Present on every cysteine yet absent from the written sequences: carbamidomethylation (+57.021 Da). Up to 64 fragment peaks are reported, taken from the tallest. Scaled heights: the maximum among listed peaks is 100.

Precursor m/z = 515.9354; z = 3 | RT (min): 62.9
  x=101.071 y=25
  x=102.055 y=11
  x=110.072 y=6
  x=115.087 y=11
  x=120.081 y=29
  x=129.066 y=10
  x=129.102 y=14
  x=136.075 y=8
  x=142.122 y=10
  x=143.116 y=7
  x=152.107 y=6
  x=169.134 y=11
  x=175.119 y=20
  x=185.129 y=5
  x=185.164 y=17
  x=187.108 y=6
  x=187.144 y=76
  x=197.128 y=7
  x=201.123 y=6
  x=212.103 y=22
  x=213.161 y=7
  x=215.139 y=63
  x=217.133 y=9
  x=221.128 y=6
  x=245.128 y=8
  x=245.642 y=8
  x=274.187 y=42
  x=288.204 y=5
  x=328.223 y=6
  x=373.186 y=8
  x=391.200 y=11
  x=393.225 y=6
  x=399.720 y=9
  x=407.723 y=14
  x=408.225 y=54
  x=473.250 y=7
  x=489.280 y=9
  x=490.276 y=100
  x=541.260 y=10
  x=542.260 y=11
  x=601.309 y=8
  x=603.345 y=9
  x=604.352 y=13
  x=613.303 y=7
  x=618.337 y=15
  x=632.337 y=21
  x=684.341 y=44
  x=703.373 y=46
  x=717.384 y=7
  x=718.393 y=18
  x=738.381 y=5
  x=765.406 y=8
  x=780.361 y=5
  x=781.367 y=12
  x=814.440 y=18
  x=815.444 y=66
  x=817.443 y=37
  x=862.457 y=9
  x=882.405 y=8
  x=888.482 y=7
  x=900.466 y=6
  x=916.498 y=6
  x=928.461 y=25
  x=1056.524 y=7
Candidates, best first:
1) AGGNRVEPFQPAFR (confident)
Mods: none; Molecular formula: C69H104N22O19; Precursor mass error: -0.3 ppm; Observed mass: 1544.784 Da
Ion assignments:
  x=101.071 y=25 a(2)+
  x=102.055 y=11 imm(E)
  x=110.072 y=6 n/a
  x=115.087 y=11 n/a
  x=120.081 y=29 imm(F)
  x=129.066 y=10 b(2)+
  x=129.102 y=14 n/a
  x=136.075 y=8 n/a
  x=142.122 y=10 n/a
  x=143.116 y=7 n/a
  x=152.107 y=6 n/a
  x=169.134 y=11 n/a
  x=175.119 y=20 y(1)+
  x=185.129 y=5 n/a
  x=185.164 y=17 n/a
  x=187.108 y=6 n/a
  x=187.144 y=76 n/a
  x=197.128 y=7 n/a
  x=201.123 y=6 n/a
  x=212.103 y=22 n/a
  x=213.161 y=7 n/a
  x=215.139 y=63 n/a
  x=217.133 y=9 n/a
  x=221.128 y=6 n/a
  x=245.128 y=8 n/a
  x=245.642 y=8 y(4)++
  x=274.187 y=42 n/a
  x=288.204 y=5 n/a
  x=328.223 y=6 n/a
  x=373.186 y=8 PFQ internal
  x=391.200 y=11 b(8)++
  x=393.225 y=6 y(3)+
  x=399.720 y=9 n/a
  x=407.723 y=14 n/a
  x=408.225 y=54 n/a
  x=473.250 y=7 y(4)-NH3+
  x=489.280 y=9 n/a
  x=490.276 y=100 y(4)+
  x=541.260 y=10 n/a
  x=542.260 y=11 n/a
  x=601.309 y=8 y(5)-NH3+
  x=603.345 y=9 n/a
  x=604.352 y=13 n/a
  x=613.303 y=7 n/a
  x=618.337 y=15 y(5)+
  x=632.337 y=21 n/a
  x=684.341 y=44 b(7)+
  x=703.373 y=46 n/a
  x=717.384 y=7 n/a
  x=718.393 y=18 n/a
  x=738.381 y=5 n/a
  x=765.406 y=8 y(6)+
  x=780.361 y=5 n/a
  x=781.367 y=12 n/a
  x=814.440 y=18 n/a
  x=815.444 y=66 n/a
  x=817.443 y=37 n/a
  x=862.457 y=9 y(7)+
  x=882.405 y=8 n/a
  x=888.482 y=7 n/a
  x=900.466 y=6 a(9)+
  x=916.498 y=6 n/a
  x=928.461 y=25 b(9)+
  x=1056.524 y=7 b(10)+

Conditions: A ground-truth metaproteomics dataset built to benchmark statistical methods for differential protein abundance. Six microbes were grown in biological quadruplicate under one or two conditions (temperature, light, medium, or closely related strains) and their peptides were mixed at defined ratios into three background matrices (mouse feces, sterile corn root, gnotobiotic mouse feces), giving 13 mixes of different complexity in quadruplicate; pure cultures were also measured. enzyme=trypsin. The instrument in this experiment was Orbitrap Exploris 480; ions were fragmented by HCD.